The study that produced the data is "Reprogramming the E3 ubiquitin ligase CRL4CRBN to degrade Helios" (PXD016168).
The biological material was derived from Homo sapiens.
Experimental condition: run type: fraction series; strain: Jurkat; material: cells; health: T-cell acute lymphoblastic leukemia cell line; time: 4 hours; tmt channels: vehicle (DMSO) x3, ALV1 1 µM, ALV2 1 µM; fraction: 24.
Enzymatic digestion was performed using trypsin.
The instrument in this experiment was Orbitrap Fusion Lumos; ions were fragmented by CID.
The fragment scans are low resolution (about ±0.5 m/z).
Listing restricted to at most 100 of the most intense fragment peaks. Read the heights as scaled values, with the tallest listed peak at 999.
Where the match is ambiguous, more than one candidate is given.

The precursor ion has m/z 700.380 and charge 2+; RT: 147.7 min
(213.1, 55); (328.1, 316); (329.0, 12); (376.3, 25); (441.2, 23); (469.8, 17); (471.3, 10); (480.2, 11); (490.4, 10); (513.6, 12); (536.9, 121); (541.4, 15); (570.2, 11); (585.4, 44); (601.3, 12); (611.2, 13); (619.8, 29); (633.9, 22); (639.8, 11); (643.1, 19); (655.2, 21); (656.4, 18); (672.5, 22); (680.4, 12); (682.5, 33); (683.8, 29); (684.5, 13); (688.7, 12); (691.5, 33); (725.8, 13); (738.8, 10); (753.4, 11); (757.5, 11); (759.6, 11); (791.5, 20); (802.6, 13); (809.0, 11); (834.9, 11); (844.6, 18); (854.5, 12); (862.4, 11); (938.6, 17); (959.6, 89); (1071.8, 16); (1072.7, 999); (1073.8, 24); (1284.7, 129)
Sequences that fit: {"[TMT6plex]-VIVDTSDLPDP": "almost certain"}
Mods: a TMT 6/10/11-plex tag on the N-terminus
Calculated mass: 1398.7445 Da
Intensity explained: 70%
Bond coverage: 5 of 10
Protein: TNF receptor-associated factor 3 (TRAF3, Q13114)
Location: 558-568
Measured neutral mass: 1398.745 Da
Peak labels: y2-H2O at 213.1 | y3 at 328.1 | y4 at 441.2 | prec-H2O^2 at 691.5 | b5 at 757.5 | b6 at 844.6 | b7 at 959.6 | b8 at 1072.7 | b8 isotope at 1073.8 | b10 at 1284.7